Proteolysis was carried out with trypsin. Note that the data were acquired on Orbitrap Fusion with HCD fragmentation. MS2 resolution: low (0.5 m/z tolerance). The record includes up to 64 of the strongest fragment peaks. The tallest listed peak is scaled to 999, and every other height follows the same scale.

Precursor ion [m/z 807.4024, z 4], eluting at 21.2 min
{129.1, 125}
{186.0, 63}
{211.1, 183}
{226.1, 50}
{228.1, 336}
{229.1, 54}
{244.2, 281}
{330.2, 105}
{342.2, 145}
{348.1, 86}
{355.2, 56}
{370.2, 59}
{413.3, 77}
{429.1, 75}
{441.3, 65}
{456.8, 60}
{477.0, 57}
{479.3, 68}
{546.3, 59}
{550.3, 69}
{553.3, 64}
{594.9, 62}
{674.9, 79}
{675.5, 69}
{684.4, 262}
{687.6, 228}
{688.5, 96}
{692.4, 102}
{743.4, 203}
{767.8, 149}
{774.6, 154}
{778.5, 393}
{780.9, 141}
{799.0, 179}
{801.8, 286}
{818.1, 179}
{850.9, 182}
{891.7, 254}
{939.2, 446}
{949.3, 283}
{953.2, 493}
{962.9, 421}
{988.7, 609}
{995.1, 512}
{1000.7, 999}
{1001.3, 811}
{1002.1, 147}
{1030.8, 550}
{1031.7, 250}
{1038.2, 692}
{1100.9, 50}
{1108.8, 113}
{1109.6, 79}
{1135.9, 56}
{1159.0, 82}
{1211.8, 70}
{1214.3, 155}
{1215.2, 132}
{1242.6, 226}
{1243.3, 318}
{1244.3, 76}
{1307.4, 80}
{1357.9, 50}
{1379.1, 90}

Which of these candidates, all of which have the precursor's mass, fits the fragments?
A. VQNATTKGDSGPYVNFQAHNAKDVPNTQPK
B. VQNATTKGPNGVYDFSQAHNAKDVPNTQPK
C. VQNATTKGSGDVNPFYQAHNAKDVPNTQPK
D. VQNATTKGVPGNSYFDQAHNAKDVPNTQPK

Answer: B
Series b and y, matched ions: 17 for A, 23 for B, 18 for C and 18 for D.

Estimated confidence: 0.99
Peak labels: 244.2: y2, 684.4: y6, 1211.8: y11, 674.9: y12^2, 774.6: y14^2, 818.1: y15^2, 891.7: y16^2, 594.9: y16^3, 949.3: y17^2, 1030.8: y18^2, 687.6: y18^3, 1108.8: y20^2, 1214.3: y22^2, 1242.6: y23^2, 939.2: y26^3, 962.9: y27^3, 1000.7: y28^3, 228.1: b2, 342.2: b3, 413.3: b4, 743.4: b7, 1100.9: b21^2, 129.1: y1-H2O, 226.1: y2-H2O, 355.2: y3-NH3, 211.1: b2-NH3